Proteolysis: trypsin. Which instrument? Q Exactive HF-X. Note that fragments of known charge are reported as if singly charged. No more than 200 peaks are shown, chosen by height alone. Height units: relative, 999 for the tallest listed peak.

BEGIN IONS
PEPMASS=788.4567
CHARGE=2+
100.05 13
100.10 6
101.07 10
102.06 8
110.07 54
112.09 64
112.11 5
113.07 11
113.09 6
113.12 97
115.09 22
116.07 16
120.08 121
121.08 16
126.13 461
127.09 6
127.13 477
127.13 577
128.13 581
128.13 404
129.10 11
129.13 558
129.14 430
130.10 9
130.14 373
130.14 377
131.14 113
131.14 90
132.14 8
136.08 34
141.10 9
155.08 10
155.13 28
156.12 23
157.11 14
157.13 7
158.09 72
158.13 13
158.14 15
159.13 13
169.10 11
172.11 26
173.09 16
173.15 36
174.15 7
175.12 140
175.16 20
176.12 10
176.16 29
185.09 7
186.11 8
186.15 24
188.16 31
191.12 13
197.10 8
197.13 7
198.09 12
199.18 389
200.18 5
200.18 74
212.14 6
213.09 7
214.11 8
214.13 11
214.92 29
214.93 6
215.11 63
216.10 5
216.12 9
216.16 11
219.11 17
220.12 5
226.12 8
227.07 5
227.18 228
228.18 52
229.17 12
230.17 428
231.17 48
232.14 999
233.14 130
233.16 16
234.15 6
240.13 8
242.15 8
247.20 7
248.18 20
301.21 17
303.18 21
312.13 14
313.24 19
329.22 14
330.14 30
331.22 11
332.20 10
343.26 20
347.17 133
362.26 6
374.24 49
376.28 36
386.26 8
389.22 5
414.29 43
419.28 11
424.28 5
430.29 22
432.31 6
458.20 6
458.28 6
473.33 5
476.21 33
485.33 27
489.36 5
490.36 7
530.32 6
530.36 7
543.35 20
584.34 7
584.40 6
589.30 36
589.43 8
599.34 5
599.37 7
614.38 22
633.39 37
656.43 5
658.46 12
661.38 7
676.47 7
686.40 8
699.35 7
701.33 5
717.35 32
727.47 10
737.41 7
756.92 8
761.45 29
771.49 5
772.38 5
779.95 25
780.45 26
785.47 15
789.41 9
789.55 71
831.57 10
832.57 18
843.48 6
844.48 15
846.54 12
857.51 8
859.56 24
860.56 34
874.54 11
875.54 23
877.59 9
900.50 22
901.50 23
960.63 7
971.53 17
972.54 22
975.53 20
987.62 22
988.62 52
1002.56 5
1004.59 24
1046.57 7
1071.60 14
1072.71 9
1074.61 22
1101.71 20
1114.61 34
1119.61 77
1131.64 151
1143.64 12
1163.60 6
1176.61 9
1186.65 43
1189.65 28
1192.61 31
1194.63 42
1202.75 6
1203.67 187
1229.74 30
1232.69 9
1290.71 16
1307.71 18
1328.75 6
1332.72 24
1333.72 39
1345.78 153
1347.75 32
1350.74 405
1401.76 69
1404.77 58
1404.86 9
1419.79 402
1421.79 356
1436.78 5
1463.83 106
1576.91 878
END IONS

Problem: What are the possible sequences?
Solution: LIFAGK[TMT6plex]QLEDGR
Match probability: 0.99
Next best: none

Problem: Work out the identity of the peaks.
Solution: 232.14 is y2; 128.13 is reporter; 127.13 is reporter; 129.13 is reporter; 127.13 is reporter; 126.13 is reporter; 129.14 is reporter; 230.17 is whole tag; 128.13 is reporter; 199.18 is a2; 130.14 is reporter; 130.14 is reporter; 227.18 is b2; 1131.64 is y8; 175.12 is y1; 347.17 is y3; 233.14 is y2+i; 120.08 is imm F; 131.14 is reporter; 131.14 is reporter; 200.18 is a2+i; 158.09 is y1-NH3; 112.09 is imm R-NH3; 215.11 is y2-NH3; 228.18 is b2+i; 374.24 is b3; 231.17 is whole tag+i; 1333.72 is y10-NH3+i; 633.39 is int FAGK[TMT6plex]; 589.30 is y5; 1114.61 is y8-NH3; 476.21 is y4; 717.35 is y6; 330.14 is y3-NH3; 1229.74 is b9; 859.56 is b6; 1332.72 is y10-NH3; 987.62 is b7; 430.29 is b6(2+); 614.38 is int AGK[TMT6plex]Q; 1074.61 is y7; 543.35 is int GK[TMT6plex]Q; 121.08 is imm F+i; 157.11 is y1-H2O; 214.13 is y2-H2O; 176.12 is y1+i; 831.57 is a6; 332.20 is int IFA; 101.07 is imm Q; 216.12 is y2-NH3+i; 132.14 is reporter+i; 102.06 is imm E; 699.35 is y6-H2O; 234.15 is y2+2i; 113.09 is imm R-NH3+i; 458.20 is y4-H2O; 656.43 is int GK[TMT6plex]QL; 389.22 is int IFAG